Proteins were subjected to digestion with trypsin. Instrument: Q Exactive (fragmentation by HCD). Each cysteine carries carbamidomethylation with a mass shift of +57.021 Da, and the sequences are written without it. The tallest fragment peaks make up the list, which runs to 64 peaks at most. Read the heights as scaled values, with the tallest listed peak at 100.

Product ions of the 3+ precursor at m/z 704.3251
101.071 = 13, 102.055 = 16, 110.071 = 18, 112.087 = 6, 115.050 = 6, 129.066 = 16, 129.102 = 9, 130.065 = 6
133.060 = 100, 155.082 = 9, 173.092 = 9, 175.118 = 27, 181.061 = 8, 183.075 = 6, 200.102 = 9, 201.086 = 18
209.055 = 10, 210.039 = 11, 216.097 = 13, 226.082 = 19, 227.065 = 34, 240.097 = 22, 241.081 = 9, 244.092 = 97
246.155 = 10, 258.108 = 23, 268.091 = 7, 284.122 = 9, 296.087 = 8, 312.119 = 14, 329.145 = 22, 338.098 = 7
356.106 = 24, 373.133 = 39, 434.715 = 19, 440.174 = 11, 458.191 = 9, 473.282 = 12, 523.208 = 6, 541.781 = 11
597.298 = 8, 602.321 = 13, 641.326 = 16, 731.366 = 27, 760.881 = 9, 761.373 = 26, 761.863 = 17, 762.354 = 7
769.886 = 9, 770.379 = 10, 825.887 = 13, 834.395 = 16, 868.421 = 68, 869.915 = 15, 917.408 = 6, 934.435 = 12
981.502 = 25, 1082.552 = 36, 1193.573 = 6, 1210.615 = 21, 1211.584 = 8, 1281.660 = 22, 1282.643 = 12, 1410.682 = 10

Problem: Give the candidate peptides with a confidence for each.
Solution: DQEAEQEAQTIHEENIAR (0.99)

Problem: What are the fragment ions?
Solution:
* 244.092 = b2
* 868.421 = y7
* 373.133 = b3
* 1082.552 = y9
* 227.065 = b2-NH3
* 731.366 = y6
* 175.118 = y1
* 761.373 = y13-NH3²⁺
* 981.502 = y8
* 356.106 = b3-NH3
* 258.108 = int. QE
* 240.097 = int. QE-H2O
* 329.145 = int. QEA
* 1281.660 = y11
* 1210.615 = y10
* 434.715 = y7²⁺
* 226.082 = b2-H2O
* 110.071 = Imm-H
* 201.086 = int. EA
* 102.055 = Imm-E
* 641.326 = y11²⁺
* 834.395 = y14²⁺
* 869.915 = y15²⁺
* 216.097 = a2
* 825.887 = y14-NH3²⁺
* 101.071 = Imm-Q
* 602.321 = y5
* 473.282 = y4
* 934.435 = y16²⁺
* 541.781 = y9²⁺
* 1410.682 = y12
* 246.155 = y2
* 769.886 = y13²⁺
* 760.881 = y13-H2O²⁺
* 173.092 = int. EA-CO
* 200.102 = int. AQ
* 597.298 = y10-NH3²⁺
* 1193.573 = y10-NH3
* 183.075 = int. EA-H2O
* 112.087 = Imm-R-NH3

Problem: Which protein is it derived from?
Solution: RNA polymerase II-associated protein 1 (RPAP1, Q9BWH6), residues 217 to 234.